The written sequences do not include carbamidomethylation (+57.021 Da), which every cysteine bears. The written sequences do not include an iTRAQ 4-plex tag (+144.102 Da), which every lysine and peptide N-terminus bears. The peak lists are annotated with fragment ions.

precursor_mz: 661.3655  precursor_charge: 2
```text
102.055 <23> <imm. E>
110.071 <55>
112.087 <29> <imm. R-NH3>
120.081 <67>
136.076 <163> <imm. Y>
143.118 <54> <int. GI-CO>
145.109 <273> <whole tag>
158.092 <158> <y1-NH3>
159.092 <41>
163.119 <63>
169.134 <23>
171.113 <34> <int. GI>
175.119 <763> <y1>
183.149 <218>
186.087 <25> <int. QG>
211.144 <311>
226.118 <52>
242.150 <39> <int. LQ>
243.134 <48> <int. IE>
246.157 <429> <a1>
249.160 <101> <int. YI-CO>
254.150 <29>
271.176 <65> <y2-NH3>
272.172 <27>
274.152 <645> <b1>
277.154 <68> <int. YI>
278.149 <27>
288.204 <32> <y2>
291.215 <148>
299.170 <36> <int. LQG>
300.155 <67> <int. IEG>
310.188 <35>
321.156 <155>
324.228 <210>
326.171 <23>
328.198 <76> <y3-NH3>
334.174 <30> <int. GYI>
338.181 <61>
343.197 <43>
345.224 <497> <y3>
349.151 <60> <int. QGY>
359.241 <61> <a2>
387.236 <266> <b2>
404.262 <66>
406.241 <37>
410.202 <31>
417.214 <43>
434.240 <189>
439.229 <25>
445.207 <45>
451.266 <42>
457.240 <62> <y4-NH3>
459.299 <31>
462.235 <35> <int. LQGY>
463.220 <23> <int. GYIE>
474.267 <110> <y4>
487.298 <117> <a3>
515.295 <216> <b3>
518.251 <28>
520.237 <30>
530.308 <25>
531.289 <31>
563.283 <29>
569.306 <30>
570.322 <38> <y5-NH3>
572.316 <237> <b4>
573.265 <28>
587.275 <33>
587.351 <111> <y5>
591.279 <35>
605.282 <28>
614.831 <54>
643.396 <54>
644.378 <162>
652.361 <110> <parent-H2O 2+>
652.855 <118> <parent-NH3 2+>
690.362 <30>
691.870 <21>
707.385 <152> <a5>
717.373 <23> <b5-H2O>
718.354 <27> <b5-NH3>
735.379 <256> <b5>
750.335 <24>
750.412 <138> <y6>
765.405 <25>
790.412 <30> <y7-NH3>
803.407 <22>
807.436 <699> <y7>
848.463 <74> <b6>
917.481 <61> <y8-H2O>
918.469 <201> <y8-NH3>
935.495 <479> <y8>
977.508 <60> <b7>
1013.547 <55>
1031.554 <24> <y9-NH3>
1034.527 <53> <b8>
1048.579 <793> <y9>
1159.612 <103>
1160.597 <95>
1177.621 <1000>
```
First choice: ELQGYIEGIR - 99%
Mods: only the fixed ones | Formula: C56[13C]3H96N15[15N]O18 | Protein match: Cation channel sperm-associated auxiliary subunit zeta (Catsperz, Q9CQP8) | Position in protein: 173-182 | Taxon: Mus musculus | Precursor neutral mass: 1320.716 Da

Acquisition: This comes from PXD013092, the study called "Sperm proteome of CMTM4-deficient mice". The specimen is from Mus musculus. Sample details: material: sperm; itraq mix: Cmtm4 knockout and wild type. The enzyme used for digestion was trypsin. Spectra from Q Exactive.